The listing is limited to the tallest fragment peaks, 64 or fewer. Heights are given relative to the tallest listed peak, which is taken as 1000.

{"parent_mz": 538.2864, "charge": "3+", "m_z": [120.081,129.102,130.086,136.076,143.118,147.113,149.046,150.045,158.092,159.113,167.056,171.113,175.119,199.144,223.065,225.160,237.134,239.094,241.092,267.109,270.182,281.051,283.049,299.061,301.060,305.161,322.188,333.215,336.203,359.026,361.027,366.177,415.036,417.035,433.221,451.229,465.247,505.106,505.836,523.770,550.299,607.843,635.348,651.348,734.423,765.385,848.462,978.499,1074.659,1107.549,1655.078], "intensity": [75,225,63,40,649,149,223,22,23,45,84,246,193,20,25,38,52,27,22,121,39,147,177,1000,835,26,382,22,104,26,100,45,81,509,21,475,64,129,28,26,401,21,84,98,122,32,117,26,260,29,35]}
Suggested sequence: GLVVHEVNNTVEFR
Confidence in the match: 0.99
PTMs: none | Monoisotopic mass: 1611.8369 Da | Cleavages seen: 11 of 13
Peak labels: y1 at 175.119; y2 at 322.188; y3 at 451.229; y4 at 550.299; y5 at 651.348; y6 at 765.385; y8 at 978.499; y9 at 1107.549; b2 at 171.113; b3 at 270.182; b6 at 635.348; b7 at 734.423; b8 at 848.462; y1-17 at 158.092; y2-17 at 305.161; y3-18 at 433.221; b10-17^2 at 523.770; a2 at 143.118; int(VVH) at 336.203; int(VHE) at 366.177; int(VVHE) at 465.247; imm F at 120.081

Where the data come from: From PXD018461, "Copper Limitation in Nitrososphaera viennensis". The sample was obtained from Nitrososphaera viennensis EN76. Conditions of this sample: strain: EN76; material: cells; treatment: copper limitation (TETA chelator); time: 13 days; extract: TRIzol protein extract. For digestion, trypsin was used. Recorded on Q Exactive Plus. The software merged each recognised isotope cluster into one peak at charge 1.